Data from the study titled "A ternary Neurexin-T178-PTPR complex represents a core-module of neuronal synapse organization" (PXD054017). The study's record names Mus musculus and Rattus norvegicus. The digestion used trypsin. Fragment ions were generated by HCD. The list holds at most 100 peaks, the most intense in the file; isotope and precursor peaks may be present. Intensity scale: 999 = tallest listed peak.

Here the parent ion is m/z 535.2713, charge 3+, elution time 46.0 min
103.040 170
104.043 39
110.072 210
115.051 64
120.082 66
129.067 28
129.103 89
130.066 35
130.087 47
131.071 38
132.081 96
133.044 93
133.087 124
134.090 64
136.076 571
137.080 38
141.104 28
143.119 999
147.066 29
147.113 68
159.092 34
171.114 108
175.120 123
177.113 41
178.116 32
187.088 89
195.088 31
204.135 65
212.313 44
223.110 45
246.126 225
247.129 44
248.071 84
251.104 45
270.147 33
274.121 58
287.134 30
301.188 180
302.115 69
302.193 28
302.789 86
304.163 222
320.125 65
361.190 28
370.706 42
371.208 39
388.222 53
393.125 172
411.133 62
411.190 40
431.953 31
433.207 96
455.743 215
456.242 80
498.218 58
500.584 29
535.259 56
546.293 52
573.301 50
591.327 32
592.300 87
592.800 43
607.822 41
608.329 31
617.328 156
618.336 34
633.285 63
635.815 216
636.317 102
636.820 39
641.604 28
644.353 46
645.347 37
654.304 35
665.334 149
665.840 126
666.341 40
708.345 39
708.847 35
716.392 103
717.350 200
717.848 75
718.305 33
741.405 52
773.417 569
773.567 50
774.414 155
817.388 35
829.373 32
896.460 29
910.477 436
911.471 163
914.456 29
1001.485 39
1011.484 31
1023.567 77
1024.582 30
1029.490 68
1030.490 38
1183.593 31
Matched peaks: 175.120 y1 | 304.163 y2 | 433.207 y3 | 546.293 y4 | 617.328 y5 | 716.392 y6 | 773.417 y7 | 910.477 y8 | 455.743 y8^2 | 1023.567 y9 | 1183.593 y10 | 592.300 y10^2 | 635.815 y11^2 | 717.350 y12^2 | 171.114 b2 | 287.134 y2-NH3 | 708.345 y12-H2O^2 | 143.119 a2 | 195.088 internal HG | 223.110 internal YS-CO | 246.126 internal C[Carbamidomethyl]I-CO | 248.071 internal SC[Carbamidomethyl] | 251.104 internal YS | 274.121 internal C[Carbamidomethyl]I | 393.125 internal YSC[Carbamidomethyl]-H2O | 411.133 internal YSC[Carbamidomethyl] | 498.218 internal SC[Carbamidomethyl]IH | 110.072 imm. H | 133.044 imm. C(cam) | 136.076 imm. Y | 137.080 imm. Y M+1 | 247.129 internal C[Carbamidomethyl]I-CO M+1 | 456.242 y8^2 M+1 | 592.800 y10^2 M+1 | 618.336 y5 M+1 | 636.317 y11^2 M+1 | 636.820 y11^2 M+2 | 708.847 y12-H2O^2 M+1 | 717.848 y12^2 M+1 | 774.414 y7 M+1
Top hit: GIYSC[Carbamidomethyl]IHGVAIEER - 0.99
Modifications: carbamidomethylation on C5 | Molecular formula: C69H110N20O22S | Precursor error: +6.0 ppm | Explained intensity: 64% | Backbone bonds with an ion: 12 of 13 | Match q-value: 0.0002